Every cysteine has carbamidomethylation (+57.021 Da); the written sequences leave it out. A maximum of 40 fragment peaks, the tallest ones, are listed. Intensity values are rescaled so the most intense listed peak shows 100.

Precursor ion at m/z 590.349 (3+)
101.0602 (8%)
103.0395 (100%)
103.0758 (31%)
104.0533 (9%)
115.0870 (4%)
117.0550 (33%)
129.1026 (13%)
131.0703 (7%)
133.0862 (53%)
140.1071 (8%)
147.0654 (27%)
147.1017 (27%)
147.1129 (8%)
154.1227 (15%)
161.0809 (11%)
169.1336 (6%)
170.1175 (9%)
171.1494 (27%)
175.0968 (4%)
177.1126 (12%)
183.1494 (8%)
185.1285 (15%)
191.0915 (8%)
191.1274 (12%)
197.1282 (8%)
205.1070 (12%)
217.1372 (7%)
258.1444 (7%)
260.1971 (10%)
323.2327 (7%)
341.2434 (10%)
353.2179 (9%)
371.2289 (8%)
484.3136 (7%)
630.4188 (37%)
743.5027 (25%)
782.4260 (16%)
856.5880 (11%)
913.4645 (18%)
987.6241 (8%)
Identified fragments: 147.1129: y1; 260.1971: y2; 630.4188: y6; 743.5027: y7; 856.5880: y8; 987.6241: y9; 782.4260: b7; 913.4645: b8; 129.1026: y1-H2O; 258.1444: internal GVT; 371.2289: internal LGVT; 104.0533: immonium M
Possible sequences:
- SCKPIPVMLLGVTLLK, strong, 90%
Mods: only the fixed ones; Explained intensity: 26%; Bonds covered: 6 of 15; From protein: Solute carrier family 35 member B1 (Slc35b1, P97858); Species: Mus musculus; Residues the ladder does not order: S1-V7, G11-L14

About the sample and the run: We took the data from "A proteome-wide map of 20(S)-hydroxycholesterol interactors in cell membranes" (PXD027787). Derived from Mus musculus. The sample: strain: NIH3T3; material: cell lysate; extract: biotinylated 20(S)-hydroxycholesterol probe pulldown. Protein digestion was performed with trypsin. Which fragmentation method? HCD.